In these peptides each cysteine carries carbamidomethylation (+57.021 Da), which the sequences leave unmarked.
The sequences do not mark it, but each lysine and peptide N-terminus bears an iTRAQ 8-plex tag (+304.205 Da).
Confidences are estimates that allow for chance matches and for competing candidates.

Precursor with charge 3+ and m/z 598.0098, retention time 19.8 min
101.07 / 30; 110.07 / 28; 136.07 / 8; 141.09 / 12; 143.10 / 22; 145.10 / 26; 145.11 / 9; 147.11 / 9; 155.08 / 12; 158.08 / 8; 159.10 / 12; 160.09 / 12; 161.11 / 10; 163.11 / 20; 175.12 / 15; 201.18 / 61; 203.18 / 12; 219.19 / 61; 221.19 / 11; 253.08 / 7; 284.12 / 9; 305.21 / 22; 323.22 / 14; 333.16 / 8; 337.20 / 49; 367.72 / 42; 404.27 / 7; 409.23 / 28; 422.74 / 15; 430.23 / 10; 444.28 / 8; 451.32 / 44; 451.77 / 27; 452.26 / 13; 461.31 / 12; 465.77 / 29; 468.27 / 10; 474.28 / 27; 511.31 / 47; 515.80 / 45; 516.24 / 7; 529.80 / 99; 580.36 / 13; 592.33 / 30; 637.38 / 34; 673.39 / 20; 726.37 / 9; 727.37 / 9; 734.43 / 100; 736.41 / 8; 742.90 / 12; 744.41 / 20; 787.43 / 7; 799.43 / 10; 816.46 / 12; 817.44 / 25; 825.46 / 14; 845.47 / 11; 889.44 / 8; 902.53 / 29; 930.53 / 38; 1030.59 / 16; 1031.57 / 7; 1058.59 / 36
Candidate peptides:
#1 RPDGSIQPGEK (confident)
Formula: C63[13C]14H130N22[15N]2O24 | Theoretical neutral mass: 1791.0100 Da | Error: -1.4 ppm | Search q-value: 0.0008 | Protein: Uncharacterized protein (C7M84_021330, A0A423U8R3) | Position in protein: 810-820
Labelled peaks: 451.32 [y(1)] | 580.36 [y(2)] | 637.38 [y(3)] | 734.43 [y(4)] | 367.72 [y(4)(2+)] | 461.31 [b(1)] | 673.39 [b(3)] | 337.20 [b(3)(2+)] | 817.44 [b(5)] | 409.23 [b(5)(2+)] | 930.53 [b(6)] | 465.77 [b(6)(2+)] | 1058.59 [b(7)] | 529.80 [b(7)(2+)] | 422.74 [y(5)-H2O(2+)] | 799.43 [b(5)-H2O] | 902.53 [a(6)] | 1030.59 [a(7)] | 592.33 [parent-NH3(3+)] | 155.08 [int. PG] | 284.12 [int. PGE] | 101.07 [imm. Q] | 305.21 [whole tag]

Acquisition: The sample originates from Penaeus vannamei. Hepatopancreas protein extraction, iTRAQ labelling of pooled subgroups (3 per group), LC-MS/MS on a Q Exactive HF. Proteins were cut into peptides with trypsin. The spectra were recorded on Q Exactive HF.